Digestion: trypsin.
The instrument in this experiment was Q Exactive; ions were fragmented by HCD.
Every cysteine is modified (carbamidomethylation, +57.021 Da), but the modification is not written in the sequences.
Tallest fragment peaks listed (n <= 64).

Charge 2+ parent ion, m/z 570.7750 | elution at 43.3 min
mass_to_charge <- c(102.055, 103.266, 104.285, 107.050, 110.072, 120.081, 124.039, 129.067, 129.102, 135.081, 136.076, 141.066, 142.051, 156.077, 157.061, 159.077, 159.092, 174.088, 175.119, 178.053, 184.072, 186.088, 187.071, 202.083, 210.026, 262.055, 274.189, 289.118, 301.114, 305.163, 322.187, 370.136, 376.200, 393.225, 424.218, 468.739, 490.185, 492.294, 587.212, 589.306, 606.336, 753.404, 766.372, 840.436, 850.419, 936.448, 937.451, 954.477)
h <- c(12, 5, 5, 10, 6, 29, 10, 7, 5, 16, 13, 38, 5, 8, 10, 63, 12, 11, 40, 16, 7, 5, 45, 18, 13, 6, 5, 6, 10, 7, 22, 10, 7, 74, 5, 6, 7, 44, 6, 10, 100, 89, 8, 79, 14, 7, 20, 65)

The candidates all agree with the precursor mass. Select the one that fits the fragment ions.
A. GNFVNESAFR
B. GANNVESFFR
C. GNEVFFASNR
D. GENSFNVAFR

Answer: D

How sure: near certain
Fragment assignments:
- 175.119: y1
- 322.187: y2
- 393.225: y3
- 492.294: y4
- 606.336: y5
- 753.404: y6
- 840.436: y7
- 954.477: y8
- 187.071: b2
- 301.114: b3
- 305.163: y2-NH3
- 376.200: y3-NH3
- 589.306: y5-NH3
- 937.451: y8-NH3
- 468.739: y8-H2O²⁺
- 370.136: b4-H2O
- 159.077: a2
- 174.088: NS-CO internal
- 184.072: NS-H2O internal
- 202.083: NS internal
- 102.055: immonium E
- 120.081: immonium F